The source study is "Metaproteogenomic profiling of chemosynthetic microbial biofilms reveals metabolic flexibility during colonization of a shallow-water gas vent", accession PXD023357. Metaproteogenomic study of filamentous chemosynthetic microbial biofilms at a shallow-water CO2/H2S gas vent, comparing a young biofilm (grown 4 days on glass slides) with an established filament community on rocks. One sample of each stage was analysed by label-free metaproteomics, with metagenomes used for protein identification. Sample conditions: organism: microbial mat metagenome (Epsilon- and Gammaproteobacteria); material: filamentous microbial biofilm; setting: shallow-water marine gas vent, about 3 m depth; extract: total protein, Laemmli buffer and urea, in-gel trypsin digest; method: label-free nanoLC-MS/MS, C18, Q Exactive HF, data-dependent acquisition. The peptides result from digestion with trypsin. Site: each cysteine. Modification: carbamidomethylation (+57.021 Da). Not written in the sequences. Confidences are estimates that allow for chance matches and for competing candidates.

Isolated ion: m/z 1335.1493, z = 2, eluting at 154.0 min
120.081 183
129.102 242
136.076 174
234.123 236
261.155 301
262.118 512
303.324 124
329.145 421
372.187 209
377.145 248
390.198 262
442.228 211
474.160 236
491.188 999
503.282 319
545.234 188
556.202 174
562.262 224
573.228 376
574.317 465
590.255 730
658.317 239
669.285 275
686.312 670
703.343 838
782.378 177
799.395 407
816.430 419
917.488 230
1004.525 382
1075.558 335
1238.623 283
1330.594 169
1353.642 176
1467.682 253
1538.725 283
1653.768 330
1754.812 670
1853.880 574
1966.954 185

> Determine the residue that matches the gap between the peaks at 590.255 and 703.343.
Difference 113.088, in line with leucine or isoleucine (L/I) (residue mass 113.084).

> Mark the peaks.
y2	261.155
y3	390.198
y4	503.282
y5	574.317
y10	1075.558
y11	1238.623
y12	1353.642
y13	1467.682
y14	1538.725
y15	1653.768
y16	1754.812
y17	1853.880
b2	262.118
b4	491.188
b5	590.255
b6	703.343
b7	816.430
b18	1966.954
y1-H2O	129.102
y3-H2O	372.187
b4-NH3	474.160
b5-NH3	573.228
b6-NH3	686.312
b7-NH3	799.395
a2	234.123
a5	562.262
int(NDV)	329.145
int(FND)	377.145
int(NDVL)	442.228
immonium F	120.081
immonium Y	136.076

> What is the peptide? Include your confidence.
NFNDVLIVTDANDYSSVVEALENK (prob. 0.99)

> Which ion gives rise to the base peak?
Ion: b4. m/z: 491.188. Corresponds to the first 4 residues (NFND), charge 1+.